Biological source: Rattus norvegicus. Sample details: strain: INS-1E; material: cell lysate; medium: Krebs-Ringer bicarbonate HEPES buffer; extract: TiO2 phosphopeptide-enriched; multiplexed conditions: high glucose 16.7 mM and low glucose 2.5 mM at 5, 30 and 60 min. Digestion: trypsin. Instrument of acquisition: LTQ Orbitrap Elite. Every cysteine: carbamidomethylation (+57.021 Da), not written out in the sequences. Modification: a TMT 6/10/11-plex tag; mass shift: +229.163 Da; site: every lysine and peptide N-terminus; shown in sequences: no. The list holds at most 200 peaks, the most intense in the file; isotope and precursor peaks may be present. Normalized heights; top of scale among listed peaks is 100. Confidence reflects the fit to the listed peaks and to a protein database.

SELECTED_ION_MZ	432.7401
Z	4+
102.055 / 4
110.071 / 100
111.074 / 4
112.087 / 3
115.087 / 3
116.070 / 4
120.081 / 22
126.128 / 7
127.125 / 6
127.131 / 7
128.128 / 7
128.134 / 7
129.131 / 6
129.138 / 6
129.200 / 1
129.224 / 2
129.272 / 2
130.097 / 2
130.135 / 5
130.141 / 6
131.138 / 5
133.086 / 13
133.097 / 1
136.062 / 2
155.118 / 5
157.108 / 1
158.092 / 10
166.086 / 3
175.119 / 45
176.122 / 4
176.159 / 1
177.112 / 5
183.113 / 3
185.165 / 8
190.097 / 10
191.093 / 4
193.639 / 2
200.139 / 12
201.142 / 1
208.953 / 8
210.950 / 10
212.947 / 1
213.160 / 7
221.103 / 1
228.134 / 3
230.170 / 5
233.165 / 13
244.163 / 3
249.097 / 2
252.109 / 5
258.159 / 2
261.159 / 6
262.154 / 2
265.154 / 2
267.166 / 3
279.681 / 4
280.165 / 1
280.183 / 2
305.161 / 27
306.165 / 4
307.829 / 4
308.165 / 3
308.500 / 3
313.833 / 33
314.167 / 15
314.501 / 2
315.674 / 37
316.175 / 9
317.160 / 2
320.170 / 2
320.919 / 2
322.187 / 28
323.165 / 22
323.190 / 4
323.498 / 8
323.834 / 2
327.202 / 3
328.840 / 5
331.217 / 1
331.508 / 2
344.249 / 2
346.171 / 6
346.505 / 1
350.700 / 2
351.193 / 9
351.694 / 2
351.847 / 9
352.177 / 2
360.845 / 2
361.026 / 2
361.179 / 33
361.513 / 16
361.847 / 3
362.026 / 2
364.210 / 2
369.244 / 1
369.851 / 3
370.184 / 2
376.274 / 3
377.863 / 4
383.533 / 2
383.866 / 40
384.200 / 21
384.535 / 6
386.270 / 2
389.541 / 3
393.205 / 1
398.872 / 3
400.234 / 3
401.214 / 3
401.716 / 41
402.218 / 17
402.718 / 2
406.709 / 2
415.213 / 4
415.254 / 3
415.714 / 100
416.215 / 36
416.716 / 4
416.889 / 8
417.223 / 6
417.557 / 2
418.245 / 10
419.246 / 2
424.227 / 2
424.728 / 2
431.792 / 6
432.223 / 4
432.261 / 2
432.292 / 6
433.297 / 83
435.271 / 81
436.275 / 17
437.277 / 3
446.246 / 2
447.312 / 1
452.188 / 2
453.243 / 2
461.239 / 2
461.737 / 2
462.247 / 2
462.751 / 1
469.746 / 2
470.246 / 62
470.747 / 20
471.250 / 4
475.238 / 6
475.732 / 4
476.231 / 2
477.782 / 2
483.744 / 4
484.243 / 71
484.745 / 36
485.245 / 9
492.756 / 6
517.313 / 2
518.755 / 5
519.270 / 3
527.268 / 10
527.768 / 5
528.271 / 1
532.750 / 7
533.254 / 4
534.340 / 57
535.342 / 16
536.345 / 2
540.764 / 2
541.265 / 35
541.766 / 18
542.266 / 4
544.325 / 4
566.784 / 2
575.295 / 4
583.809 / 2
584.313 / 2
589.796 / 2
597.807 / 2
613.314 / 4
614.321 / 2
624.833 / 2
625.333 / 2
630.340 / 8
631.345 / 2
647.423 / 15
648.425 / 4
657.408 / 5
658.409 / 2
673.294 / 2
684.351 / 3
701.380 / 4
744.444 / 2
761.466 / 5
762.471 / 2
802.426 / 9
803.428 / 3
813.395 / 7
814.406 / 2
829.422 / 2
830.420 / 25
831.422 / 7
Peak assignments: 175.119 = y1; 322.187 = y2; 435.271 = y3; 534.340 = y4; 647.423 = y5; 761.466 = y6; 386.270 = b1; 193.639 = b1++; 258.159 = b2++; 630.340 = b3; 315.674 = b3++; 701.380 = b4; 351.193 = b4++; 830.420 = b5; 415.714 = b5++; 484.243 = b6++; 323.165 = b6+++; 541.265 = b7++; 361.179 = b7+++; 597.807 = b8++; 398.872 = b8+++; 157.108 = y1-H2O; 158.092 = y1-NH3; 305.161 = y2-NH3; 418.245 = y3-NH3; 517.313 = y4-NH3; 744.444 = y6-NH3; 613.314 = b3-NH3; 684.351 = b4-NH3; 813.395 = b5-NH3; 406.709 = b5-H2O++; 475.238 = b6-H2O++; 475.732 = b6-NH3++; 532.750 = b7-NH3++; 802.426 = a5; 185.165 = LV-CO internal; 200.139 = NL-CO internal; 213.160 = LV internal; 228.134 = NL internal; 233.165 = LF-CO internal; 252.109 = HN internal; 261.159 = LF internal; 327.202 = NLV internal; 452.188 = AEHN internal; 102.055 = E immonium; 110.071 = H immonium; 112.087 = R-NH3 immonium; 120.081 = F immonium; 230.170 = tag ion; 126.128 = tag reporter; 127.125 = tag reporter; 127.131 = tag reporter; 128.128 = tag reporter; 128.134 = tag reporter; 129.131 = tag reporter; 129.138 = tag reporter; 130.135 = tag reporter; 130.141 = tag reporter; 131.138 = tag reporter; 111.074 = H immonium M+1; 176.122 = y1 M+1; 201.142 = NL-CO internal M+1; 306.165 = y2-NH3 M+1; 316.175 = b3++ M+1; 323.190 = y2 M+1; 323.498 = b6+++ M+1; 323.834 = b6+++ M+2; 351.694 = b4++ M+1; 361.513 = b7+++ M+1; 361.847 = b7+++ M+2; 416.215 = b5++ M+1; 416.716 = b5++ M+2; 419.246 = y3-NH3 M+1; 436.275 = y3 M+1; 437.277 = y3 M+2; 476.231 = b6-NH3++ M+1; 484.745 = b6++ M+1; 485.245 = b6++ M+2; 533.254 = b7-NH3++ M+1; 535.342 = y4 M+1; 536.345 = y4 M+2; 541.766 = b7++ M+1; 542.266 = b7++ M+2; 614.321 = b3-NH3 M+1; 631.345 = b3 M+1; 648.425 = y5 M+1; 762.471 = y6 M+1; 803.428 = a5 M+1; 831.422 = b5 M+1
Candidates: {"REDAEHNLVLFR": 0.99}
Formula: C73[13C]4H123N22[15N]O22
Monoisotopic mass: 1726.9318 Da
Bonds covered: 11 of 11
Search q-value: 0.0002
Protein: Peripherin (Prph, P21807)
Protein positions: 187-198
Species: Rattus norvegicus
Neutral mass: 1726.931 Da